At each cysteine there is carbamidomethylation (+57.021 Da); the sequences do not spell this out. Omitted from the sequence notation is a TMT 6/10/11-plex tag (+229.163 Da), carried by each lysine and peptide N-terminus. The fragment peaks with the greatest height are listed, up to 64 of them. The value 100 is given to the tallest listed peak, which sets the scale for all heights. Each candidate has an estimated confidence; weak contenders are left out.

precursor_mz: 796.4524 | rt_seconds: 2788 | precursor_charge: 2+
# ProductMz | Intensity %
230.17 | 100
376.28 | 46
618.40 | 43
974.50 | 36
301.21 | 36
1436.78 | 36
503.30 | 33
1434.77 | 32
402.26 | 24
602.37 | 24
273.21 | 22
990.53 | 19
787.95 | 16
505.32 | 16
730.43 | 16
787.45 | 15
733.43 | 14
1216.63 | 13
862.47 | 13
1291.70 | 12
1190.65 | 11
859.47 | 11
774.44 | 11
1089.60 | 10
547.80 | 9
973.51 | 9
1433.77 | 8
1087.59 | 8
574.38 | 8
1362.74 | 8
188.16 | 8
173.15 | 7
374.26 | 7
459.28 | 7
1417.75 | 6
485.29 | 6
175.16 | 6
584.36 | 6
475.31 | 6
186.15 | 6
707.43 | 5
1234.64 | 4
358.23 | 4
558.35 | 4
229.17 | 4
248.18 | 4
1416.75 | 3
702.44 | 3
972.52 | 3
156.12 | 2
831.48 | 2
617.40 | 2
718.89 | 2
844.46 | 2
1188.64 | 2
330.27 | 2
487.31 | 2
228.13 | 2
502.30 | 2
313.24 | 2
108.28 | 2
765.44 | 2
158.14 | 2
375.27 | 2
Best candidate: ATTVQEDLEK
Assignment confidence: 99%
Calculated monoisotopic mass: 1590.8870 Da
Neutral mass: 1590.890 Da
Order not fixed by the main ion series: none
Assigned peaks: y1 = 376.28; y2 = 505.32; y3 = 618.40; y4 = 733.43; y5 = 862.47; y6 = 990.53; y7 = 1089.60; y8 = 1190.65; y9 = 1291.70; b1 = 301.21; b2 = 402.26; b3 = 503.30; b4 = 602.37; b5 = 730.43; b6 = 859.47; b7 = 974.50; b8 = 1087.59; b9 = 1216.63; y2-H2O = 487.31; y5-H2O = 844.46; y6-H2O = 972.52; y6-NH3 = 973.51; b3-H2O = 485.29; b4-H2O = 584.36; a1 = 273.21; a2 = 374.26; a3 = 475.31; a4 = 574.38; a5 = 702.44; a6 = 831.48; a9 = 1188.64; precursor-H2O^2+ = 787.45; precursor-NH3^2+ = 787.95; int(VQ) = 228.13; cleaved tag = 230.17

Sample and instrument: The sample material stems from Oreochromis niloticus niloticus. Recorded for this sample: fraction: 5. Peptides were produced with trypsin as the protease. For these measurements the instrument was Q Exactive and fragmentation was done by HCD.